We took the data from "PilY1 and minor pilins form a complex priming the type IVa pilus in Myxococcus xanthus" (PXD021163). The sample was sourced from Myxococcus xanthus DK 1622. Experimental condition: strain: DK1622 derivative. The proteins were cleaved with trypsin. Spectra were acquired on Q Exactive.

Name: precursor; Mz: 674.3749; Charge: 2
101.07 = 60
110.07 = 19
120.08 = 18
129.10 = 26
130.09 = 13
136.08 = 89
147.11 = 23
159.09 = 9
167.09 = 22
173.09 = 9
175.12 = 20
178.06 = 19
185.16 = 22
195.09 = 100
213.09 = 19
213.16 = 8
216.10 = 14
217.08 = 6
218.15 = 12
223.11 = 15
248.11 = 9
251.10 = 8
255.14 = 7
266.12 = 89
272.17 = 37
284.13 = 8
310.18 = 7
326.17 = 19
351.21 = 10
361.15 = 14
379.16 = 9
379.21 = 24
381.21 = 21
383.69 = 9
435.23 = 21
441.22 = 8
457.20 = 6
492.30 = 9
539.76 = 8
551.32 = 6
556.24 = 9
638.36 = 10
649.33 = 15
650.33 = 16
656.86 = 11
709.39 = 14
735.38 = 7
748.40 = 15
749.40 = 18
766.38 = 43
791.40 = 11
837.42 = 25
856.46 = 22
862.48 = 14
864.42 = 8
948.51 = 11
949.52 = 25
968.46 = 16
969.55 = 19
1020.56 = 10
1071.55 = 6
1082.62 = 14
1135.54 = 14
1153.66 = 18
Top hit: GHAILFASGIYAK (0.70); else GHALLFASGIYAK (0.30)
These differ only by I and L, which have the same mass.
Observed mass: 1346.735 Da
Matched peaks (first sequence):
ion	m/z
y1	147.11
y2	218.15
y3	381.21
y5	551.32
y6	638.36
y7	709.39
y8	856.46
y9	969.55
y10	1082.62
y11	1153.66
b2	195.09
b3	266.12
b4	379.21
b5	492.30
y1-18	129.10
y1-17	130.09
b3-18	248.11
b10-18	949.52
a2	167.09
a4	351.21
int(ASG)	216.10
imm(H)	110.07
imm(F)	120.08
imm(Y)	136.08